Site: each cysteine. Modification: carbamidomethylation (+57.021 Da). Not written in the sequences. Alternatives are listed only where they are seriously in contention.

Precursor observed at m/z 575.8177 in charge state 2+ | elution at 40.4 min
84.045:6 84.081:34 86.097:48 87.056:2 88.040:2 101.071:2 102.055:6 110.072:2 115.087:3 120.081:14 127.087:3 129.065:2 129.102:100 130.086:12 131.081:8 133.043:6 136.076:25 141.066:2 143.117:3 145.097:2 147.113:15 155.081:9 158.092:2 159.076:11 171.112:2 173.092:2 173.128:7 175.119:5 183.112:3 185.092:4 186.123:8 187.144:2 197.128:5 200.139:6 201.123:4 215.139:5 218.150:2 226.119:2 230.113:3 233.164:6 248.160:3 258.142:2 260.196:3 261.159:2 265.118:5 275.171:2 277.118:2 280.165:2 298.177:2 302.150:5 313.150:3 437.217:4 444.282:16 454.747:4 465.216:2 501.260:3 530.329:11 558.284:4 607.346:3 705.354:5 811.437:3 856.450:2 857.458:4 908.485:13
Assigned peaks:
Imm-K-NH3 84.081
Imm-L/I 86.097
a2 87.056
Imm-F 120.081
y1-H2O 129.102
y1-NH3 130.086
Imm-Y 136.076
y1 147.113
b3-NH3 226.119
y2 260.196
int PSL-H2O 280.165
int PSL 298.177
int PGF 302.150
b9-H2O(2+) 437.217
y4 444.282
y8(2+) 454.747
int PGFY 465.216
y5 607.346
y7 811.437
y8 908.485
Top hit: GGKPGFYPSLK
How sure: very high
PTMs: none | Error: +2.3 ppm | Explained intensity: 63% | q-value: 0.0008 | Observed mass: 1149.621 Da | Order not shown by the fragments: G1-K3, G5-F6, P8-S9

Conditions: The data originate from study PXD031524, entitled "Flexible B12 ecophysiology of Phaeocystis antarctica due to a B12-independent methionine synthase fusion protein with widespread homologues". The specimen is from Phaeocystis antarctica. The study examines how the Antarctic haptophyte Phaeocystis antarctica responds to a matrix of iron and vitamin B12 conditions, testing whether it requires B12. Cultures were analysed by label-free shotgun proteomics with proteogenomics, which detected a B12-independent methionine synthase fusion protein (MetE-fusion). The protease here was trypsin. Measured on Q Exactive.